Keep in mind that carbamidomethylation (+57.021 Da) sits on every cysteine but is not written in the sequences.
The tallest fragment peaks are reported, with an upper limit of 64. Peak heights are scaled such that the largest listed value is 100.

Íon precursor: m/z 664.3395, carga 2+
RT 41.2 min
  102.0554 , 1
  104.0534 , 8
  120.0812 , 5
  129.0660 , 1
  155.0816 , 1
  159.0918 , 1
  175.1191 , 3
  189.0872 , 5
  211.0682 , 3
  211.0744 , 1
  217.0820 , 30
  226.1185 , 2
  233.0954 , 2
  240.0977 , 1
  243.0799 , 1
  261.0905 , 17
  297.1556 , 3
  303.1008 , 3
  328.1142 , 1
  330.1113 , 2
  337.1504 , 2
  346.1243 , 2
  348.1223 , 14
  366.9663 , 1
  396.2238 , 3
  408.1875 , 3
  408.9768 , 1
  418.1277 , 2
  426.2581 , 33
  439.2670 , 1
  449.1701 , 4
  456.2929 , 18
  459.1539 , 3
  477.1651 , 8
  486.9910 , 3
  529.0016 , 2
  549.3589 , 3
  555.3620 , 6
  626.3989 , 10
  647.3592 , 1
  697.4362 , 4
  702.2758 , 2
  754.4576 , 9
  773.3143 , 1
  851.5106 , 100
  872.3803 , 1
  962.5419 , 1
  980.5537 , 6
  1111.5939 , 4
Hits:
1. SEMEPGAAVPALR [99%]
Modified residues: none | Calculated monoisotopic mass: 1326.6602 Da | Precursor error: +3.2 ppm | Cleavages seen: 9 of 12 | Protein: Structure-specific endonuclease subunit SLX4 (SLX4, Q8IY92) | Position in protein: 430-442 | Organism: Homo sapiens | Neutral mass: 1326.664 Da
Explained peaks: 175.1191 = y(1), 456.2929 = y(4), 555.3620 = y(5), 626.3989 = y(6), 697.4362 = y(7), 754.4576 = y(8), 851.5106 = y(9), 426.2581 = y(9)^2, 980.5537 = y(10), 1111.5939 = y(11), 217.0820 = b(2), 348.1223 = b(3), 477.1651 = b(4), 702.2758 = b(7), 773.3143 = b(8), 872.3803 = b(9), 439.2670 = y(4)-17, 962.5419 = y(10)-18, 330.1113 = b(3)-18, 459.1539 = b(4)-18, 189.0872 = a(2), 449.1701 = a(4), 129.0660 = internal GA, 155.0816 = internal PG, 226.1185 = internal PGA, 233.0954 = internal EM-28, 243.0799 = internal EM-18, 261.0905 = internal EM, 297.1556 = internal PGAA, 396.2238 = internal PGAAV, 102.0554 = immonium E, 104.0534 = immonium M

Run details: The biological material was derived from Homo sapiens. Experimental condition: strain: U2OS; material: cells; method: Q Exactive HF; fraction: F2. Enzyme: trypsin. MS/MS fragmentation: HCD.